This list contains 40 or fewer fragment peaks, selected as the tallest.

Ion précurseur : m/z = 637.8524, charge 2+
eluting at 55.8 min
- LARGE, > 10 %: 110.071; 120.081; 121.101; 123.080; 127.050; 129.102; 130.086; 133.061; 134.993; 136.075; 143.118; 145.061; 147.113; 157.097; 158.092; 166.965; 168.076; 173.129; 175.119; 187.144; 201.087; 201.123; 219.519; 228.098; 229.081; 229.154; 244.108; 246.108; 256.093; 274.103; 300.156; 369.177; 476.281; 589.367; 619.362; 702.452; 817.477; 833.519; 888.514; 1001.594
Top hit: [Carbamidomethyl]-DTIADIITSIR
Probability correct: 65%
Alternative assignments: D[Carbamidomethyl]TIADIITSIR [10%]
Localization is not certain.
Observed mass: 1273.690 Da
Explained peaks for the first candidate:
a1 145.061
y1-NH3 158.092
internal-SI-CO 173.129
y1 175.119
internal-SI 201.123
a2 246.108
b2-H2O 256.093
b2 274.103
internal-IAD 300.156
b3-H2O 369.177
y4 476.281
y5 589.367
y6 702.452
y7 817.477
y8 888.514
y9 1001.594

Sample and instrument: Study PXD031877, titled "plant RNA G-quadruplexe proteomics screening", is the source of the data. The sample derives from Arabidopsis thaliana. Sample conditions: material: 7-day-old seedling lysate. Proteins were proteolysed with trypsin. The peptides were measured on Q Exactive HF-X.